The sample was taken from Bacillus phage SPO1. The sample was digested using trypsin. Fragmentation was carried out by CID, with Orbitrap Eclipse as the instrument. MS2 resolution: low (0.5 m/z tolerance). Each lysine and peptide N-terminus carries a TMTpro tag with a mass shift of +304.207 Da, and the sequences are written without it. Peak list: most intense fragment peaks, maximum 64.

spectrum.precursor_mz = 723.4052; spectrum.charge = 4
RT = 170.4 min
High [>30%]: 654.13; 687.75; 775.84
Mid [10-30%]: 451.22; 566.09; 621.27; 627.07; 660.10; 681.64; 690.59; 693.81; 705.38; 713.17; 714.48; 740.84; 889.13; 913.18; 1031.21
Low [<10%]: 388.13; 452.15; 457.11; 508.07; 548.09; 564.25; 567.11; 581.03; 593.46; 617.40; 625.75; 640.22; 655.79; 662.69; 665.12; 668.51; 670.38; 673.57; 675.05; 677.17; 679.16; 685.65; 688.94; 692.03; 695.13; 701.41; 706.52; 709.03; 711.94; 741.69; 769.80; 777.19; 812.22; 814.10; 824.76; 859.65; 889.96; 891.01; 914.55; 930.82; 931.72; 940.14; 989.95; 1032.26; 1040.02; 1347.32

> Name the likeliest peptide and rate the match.
VVTHPAEVLETPAETVTVFDK (confident, 99%)

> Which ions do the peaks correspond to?
451.22	y1
566.09	y2
713.17	y3
913.18	y5
457.11	y5^2
625.75	b9^2
690.59	b10^2
740.84	b11^2
824.76	b13^2
889.13	b14^2
1040.02	b17^2
695.13	y3-H2O
681.64	b10-H2O^2 or b10-NH3^2
452.15	y1+i
567.11	y2+i